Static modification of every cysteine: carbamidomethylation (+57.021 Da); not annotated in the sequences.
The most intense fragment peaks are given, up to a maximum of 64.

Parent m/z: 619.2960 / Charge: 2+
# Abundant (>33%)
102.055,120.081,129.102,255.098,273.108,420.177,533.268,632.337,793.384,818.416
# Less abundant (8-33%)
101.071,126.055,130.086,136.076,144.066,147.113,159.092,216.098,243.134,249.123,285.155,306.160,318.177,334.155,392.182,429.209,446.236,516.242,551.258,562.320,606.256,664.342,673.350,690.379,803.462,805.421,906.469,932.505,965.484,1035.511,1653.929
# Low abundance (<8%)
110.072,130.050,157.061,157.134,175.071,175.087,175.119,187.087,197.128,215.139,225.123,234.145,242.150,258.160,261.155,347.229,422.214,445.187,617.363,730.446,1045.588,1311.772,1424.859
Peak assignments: {"y1": 147.113, "y2": 261.155, "y3": 318.177, "y4": 446.236, "y5": 533.268, "y6": 632.337, "y7": 818.416, "y8": 965.484, "b1": 144.066, "b2": 273.108, "b3": 420.177, "b4": 606.256, "y1-H2O": 129.102, "y1-NH3": 130.086, "y4-NH3": 429.209, "y5-NH3": 516.242, "b2-H2O": 255.098, "a3": 392.182, "int(SQ)": 216.098, "int(FW-CO)": 306.160, "int(FW)": 334.155, "immonium Q": 101.071, "immonium E": 102.055, "immonium F": 120.081, "immonium W": 159.092}
ID: [Acetyl]-TEFWVSQGNK
Probability: 0.99
Modifications: acetylation on the N-terminus
Theoretical neutral mass: 1236.5775 Da
Bonds covered: 9 of 9
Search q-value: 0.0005
Precursor neutral mass: 1236.577 Da
Order taken from the database: none

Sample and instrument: Sample organism: Nicotiana benthamiana. Sample details: material: leaf; extract: streptavidin-enriched biotinylated proteins; treatment: biotin labelling; method: Q Exactive HF, top7; pooled peak list. Protease: trypsin. Multiply charged fragments may be listed at their singly charged m/z, since the data were charge-deconvoluted.